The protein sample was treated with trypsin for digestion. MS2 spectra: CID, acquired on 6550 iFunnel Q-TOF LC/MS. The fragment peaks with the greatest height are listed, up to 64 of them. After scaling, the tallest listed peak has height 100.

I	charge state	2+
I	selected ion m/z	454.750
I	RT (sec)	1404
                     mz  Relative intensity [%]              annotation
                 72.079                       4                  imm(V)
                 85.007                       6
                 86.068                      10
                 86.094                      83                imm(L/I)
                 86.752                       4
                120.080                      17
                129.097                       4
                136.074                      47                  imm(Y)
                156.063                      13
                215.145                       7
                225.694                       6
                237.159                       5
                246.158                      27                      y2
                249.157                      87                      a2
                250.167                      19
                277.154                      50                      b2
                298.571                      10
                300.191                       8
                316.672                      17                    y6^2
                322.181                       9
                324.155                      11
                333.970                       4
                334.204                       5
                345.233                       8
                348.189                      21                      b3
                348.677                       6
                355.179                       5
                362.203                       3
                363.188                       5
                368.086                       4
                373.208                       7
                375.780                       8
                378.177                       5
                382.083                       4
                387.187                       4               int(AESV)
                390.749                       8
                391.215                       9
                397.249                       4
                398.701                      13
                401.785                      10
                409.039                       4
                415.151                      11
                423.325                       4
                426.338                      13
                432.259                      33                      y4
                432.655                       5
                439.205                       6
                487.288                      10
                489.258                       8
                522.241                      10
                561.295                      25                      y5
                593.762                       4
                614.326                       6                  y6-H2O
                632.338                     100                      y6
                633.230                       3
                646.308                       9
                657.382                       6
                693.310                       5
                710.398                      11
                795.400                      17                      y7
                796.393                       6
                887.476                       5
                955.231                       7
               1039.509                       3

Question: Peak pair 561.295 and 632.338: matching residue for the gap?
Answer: The peaks are 71.043 apart, matching alanine (A) with residue mass 71.037.

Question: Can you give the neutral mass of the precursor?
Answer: (m/z − 1.00728) × 2 = 907.485 Da.

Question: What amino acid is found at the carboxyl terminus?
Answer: R, that is, arginine.

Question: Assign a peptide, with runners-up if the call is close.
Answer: LYAESVAR
Confidence: 90%

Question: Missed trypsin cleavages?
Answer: No missed sites.